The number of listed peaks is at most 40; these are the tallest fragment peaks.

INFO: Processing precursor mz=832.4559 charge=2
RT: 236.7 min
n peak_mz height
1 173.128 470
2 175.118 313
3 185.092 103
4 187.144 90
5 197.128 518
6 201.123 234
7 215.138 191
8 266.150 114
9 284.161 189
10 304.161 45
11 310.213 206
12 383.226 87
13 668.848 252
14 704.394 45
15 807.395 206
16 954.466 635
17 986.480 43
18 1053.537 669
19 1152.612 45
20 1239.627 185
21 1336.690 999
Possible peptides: {"ITLPSVVFFNIEER": "85%", "ITLPSVVFFNLEER": "10%"}
The sequence fits with Ile and with Leu.
Mods: none
Molecular formula: C78H122N18O22
Calculated monoisotopic mass: 1662.8981 Da
Matched intensity: 86%
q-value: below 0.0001
From protein: DnaK protein (PP_4849, Q88DH6)
Position in protein: 39-52
Organism: Pseudomonas putida
Measured neutral mass: 1662.897 Da
Order not fixed by the main ion series: I1-T2, F9-E12
Fragment annotation for the leading candidate: y1 +R 175.118 | y2 +E 304.161 | y6 807.395 | y7 +F 954.466 | y8 +V 1053.537 | y9 +V 1152.612 | y10 +S 1239.627 | y11 +P 1336.690 | y11^2 668.848 | b2 +IT 215.138 | b2-H2O 197.128 | b3-H2O 310.213 | a2 187.144 | internal PS 185.092 | internal PSV-H2O 266.150 | internal PSV 284.161 | internal PSVV 383.226

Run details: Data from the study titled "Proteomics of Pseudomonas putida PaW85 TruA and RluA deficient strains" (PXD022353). Source species: Pseudomonas putida KT2440. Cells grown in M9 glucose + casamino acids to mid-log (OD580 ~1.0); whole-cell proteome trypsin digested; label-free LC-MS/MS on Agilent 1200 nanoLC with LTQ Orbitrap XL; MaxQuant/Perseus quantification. Experimental condition: strain: PaW85 (KT2440 isogenic); material: whole cells; genotype: rluA deletion; medium: M9 glucose + casamino acids; time: mid-log phase. The digest was prepared with trypsin. The instrument used was LTQ Orbitrap XL.